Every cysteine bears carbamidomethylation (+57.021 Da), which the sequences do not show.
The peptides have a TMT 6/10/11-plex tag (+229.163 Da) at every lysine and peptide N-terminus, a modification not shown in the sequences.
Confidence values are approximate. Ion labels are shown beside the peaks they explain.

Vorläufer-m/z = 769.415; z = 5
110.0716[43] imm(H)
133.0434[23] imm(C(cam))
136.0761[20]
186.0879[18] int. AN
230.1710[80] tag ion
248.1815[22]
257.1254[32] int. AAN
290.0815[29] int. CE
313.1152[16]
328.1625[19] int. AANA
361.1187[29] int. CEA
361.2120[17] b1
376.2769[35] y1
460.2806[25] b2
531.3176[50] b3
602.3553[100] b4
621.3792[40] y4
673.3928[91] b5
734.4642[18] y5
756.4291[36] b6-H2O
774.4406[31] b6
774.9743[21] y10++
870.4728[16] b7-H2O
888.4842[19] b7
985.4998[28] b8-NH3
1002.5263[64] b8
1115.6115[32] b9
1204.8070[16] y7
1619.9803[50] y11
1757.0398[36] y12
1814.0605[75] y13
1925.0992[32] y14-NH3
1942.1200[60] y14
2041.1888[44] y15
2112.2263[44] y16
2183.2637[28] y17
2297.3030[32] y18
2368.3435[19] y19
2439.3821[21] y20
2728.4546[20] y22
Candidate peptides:
  MVAAATNNLCEAANAAVQGHASQEKLISSAK [99%]
Modifications: only the fixed ones; Formula: C154[13C]12H279N44[15N]3O52S2; Calculated monoisotopic mass: 3842.0387 Da; Bonds covered: 24 of 30; From protein: Talin-1 (TLN1, Q9Y490); Protein positions: 2399-2429; Organism: Homo sapiens; Observed mass: 3842.039 Da; Order taken from the database: C10-E11, S22-E24, K25-L26, S28-A30

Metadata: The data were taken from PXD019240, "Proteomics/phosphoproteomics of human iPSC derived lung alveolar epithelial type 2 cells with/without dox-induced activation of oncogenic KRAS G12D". The sample was prepared from Homo sapiens. Sample conditions: strain: iPSC line with NKX2-1 GFP and SFTPC tdTomato reporters; material: iPSC-derived alveolar epithelial type 2 cells; genotype: doxycycline-inducible KRAS G12D in AAVS1; extract: whole proteome; tmt mix: doxycycline vs vehicle. Digestion protease: trypsin. Instrument for these spectra: Q Exactive HF-X. Fragments with a clear isotope pattern were recalculated as singly charged ions.